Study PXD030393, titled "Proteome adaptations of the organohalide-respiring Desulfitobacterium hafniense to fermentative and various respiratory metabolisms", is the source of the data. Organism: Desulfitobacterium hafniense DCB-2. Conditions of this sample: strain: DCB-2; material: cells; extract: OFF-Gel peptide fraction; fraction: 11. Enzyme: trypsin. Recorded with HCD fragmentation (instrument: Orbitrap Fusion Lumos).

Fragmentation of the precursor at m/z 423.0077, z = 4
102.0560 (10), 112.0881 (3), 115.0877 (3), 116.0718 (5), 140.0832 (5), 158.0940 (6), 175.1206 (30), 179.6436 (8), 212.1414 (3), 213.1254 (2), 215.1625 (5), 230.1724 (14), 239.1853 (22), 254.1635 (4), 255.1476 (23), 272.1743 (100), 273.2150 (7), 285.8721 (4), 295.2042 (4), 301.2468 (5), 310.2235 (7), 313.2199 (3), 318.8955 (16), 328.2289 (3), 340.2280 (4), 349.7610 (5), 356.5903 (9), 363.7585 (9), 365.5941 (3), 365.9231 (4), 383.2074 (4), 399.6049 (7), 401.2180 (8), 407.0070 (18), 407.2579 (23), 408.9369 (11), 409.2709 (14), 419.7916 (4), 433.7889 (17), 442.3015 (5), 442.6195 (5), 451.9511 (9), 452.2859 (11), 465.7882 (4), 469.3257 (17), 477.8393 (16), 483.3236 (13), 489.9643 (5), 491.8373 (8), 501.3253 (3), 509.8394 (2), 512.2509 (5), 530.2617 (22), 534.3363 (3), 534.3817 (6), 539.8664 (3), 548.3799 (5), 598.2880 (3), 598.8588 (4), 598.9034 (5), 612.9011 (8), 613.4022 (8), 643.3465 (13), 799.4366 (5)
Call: [TMT6plex]-RK[TMT6plex]M[Oxidation]GVIEEPR (99%)
Elemental formula: C67[13C]8H131N19[15N]2O20S
Calculated monoisotopic mass: 1687.9809 Da
Precursor error: +12.3 ppm
Protein match: 4Fe-4S ferredoxin-type domain-containing protein (Dhaf_3083, B8G045)
Protein positions: 615-624
Taxon: Desulfitobacterium hafniense
Measured neutral mass: 1688.002 Da
Residues whose order the peaks leave open: R1-M3, G4-V5
Peak assignments:
102.0560 10 Imm-E
112.0881 3 Imm-R-NH3
115.0877 3 ?
116.0718 5 ?
140.0832 5 ?
158.0940 6 y1-NH3
175.1206 30 y1
179.6436 8 ?
212.1414 3 ?
213.1254 2 ?
215.1625 5 ?
230.1724 14 cleaved tag
239.1853 22 ?
254.1635 4 y2-H2O
255.1476 23 y2-NH3
272.1743 100 y2
273.2150 7 ?
285.8721 4 ?
295.2042 4 ?
301.2468 5 ?
310.2235 7 ?
313.2199 3 ?
318.8955 16 ?
328.2289 3 ?
340.2280 4 ?
349.7610 5 ?
356.5903 9 ?
363.7585 9 b2-NH3 2+
365.5941 3 ?
365.9231 4 ?
383.2074 4 y3-H2O
399.6049 7 ?
401.2180 8 y3
407.0070 18 prec-CH4SO 4+
407.2579 23 prec-CH4SO 4+ iso1
408.9369 11 ?
409.2709 14 ?
419.7916 4 ?
433.7889 17 ?
442.3015 5 ?
442.6195 5 ?
451.9511 9 ?
452.2859 11 ?
465.7882 4 b4-NH3 2+
469.3257 17 ?
477.8393 16 ?
483.3236 13 ?
489.9643 5 ?
491.8373 8 ?
501.3253 3 ?
509.8394 2 ?
512.2509 5 y4-H2O
530.2617 22 y4
534.3363 3 ?
534.3817 6 ?
539.8664 3 ?
548.3799 5 ?
598.2880 3 ?
598.8588 4 ?
598.9034 5 ?
612.9011 8 ?
613.4022 8 ?
643.3465 13 y5
799.4366 5 y7